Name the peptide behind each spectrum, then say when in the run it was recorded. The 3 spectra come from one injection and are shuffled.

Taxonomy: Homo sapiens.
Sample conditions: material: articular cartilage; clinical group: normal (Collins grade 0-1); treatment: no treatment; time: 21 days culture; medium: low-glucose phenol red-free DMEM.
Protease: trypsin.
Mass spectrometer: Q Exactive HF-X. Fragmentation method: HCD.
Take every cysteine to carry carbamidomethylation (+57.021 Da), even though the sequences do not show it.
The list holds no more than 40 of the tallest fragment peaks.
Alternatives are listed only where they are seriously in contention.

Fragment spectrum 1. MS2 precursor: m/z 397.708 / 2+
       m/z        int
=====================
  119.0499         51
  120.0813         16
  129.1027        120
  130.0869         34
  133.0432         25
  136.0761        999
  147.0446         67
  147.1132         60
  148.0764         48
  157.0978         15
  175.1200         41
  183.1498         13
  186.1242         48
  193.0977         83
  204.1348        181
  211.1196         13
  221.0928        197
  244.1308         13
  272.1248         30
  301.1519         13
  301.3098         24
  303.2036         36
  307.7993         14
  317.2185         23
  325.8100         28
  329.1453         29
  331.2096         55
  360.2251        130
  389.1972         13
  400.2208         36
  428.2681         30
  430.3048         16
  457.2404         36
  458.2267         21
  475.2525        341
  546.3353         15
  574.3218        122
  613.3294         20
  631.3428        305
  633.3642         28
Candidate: YGVN(deam)GVGK (very high)
Assigned peaks: y1-H2O = 129.10 | y1-NH3 = 130.09 | imm Y = 136.08 | y1 = 147.11 | GV internal = 157.10 | y2-H2O = 186.12 | a2 = 193.10 | y2 = 204.13 | b2 = 221.09 | GVN(deam) internal = 272.12 | y3 = 303.20 | GVN(deam)G internal = 329.15 | y4 = 360.23 | prec-NH3^2 = 389.20 | y5-NH3 = 458.23 | y5 = 475.25 | y6 = 574.32 | y7 = 631.34
Eluted at 18.6 min

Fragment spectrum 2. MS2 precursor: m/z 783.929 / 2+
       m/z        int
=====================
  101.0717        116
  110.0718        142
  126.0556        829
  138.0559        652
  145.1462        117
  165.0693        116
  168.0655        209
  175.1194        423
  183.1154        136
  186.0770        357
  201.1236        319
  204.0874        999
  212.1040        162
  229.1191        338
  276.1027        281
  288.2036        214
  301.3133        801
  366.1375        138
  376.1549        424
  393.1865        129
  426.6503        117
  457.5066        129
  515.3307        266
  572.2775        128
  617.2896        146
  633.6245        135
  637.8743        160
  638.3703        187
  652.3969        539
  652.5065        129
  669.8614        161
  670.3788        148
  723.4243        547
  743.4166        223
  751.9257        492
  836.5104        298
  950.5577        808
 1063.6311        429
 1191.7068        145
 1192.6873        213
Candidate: N(deam)LM(ox)QLNLAHNILR (high)
Assigned peaks: imm Q = 101.07 | imm H = 110.07 | y1 = 175.12 | a2 = 201.12 | b2 = 229.12 | M(ox)Q internal = 276.10 | y2 = 288.20 | b3 = 376.15 | y4 = 515.33 | b5 = 617.29 | y11-CH4SO^2 = 637.87 | y11-CH4SO^2 M+1 = 638.37 | y5 = 652.40 | y11^2 = 669.86 | y6 = 723.42 | prec-CH4SO^2 = 751.93 | y7 = 836.51 | y8 = 950.56 | y9 = 1063.63 | y10 = 1191.71
Eluted at 85.8 min

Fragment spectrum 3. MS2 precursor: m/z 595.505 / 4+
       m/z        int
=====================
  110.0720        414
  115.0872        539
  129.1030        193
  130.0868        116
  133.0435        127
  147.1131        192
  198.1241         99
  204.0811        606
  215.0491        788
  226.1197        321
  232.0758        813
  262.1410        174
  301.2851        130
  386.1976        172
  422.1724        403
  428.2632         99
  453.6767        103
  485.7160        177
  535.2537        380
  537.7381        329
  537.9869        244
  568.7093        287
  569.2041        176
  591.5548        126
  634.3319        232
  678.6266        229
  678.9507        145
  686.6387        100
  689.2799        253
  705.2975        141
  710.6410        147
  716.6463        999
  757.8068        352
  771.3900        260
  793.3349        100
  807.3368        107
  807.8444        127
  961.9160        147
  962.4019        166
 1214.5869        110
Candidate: ACPQNCHCHSDLQHVICDK (very high)
Assigned peaks: imm H = 110.07 | y1-H2O = 129.10 | y1-NH3 = 130.09 | imm C(cam) = 133.04 | y1 = 147.11 | PQ-CO internal = 198.12 | a2 = 204.08 | PQ internal = 226.12 | b2 = 232.08 | y2 = 262.14 | y6^2 = 386.20 | y3 = 422.17 | y4 = 535.25 | y17^4 = 537.74 | y17^4 M+1 = 537.99 | y5 = 634.33 | y17^3 = 716.65 | y6 = 771.39 | y15^2 = 961.92 | y10 = 1214.59
Eluted at 18.7 min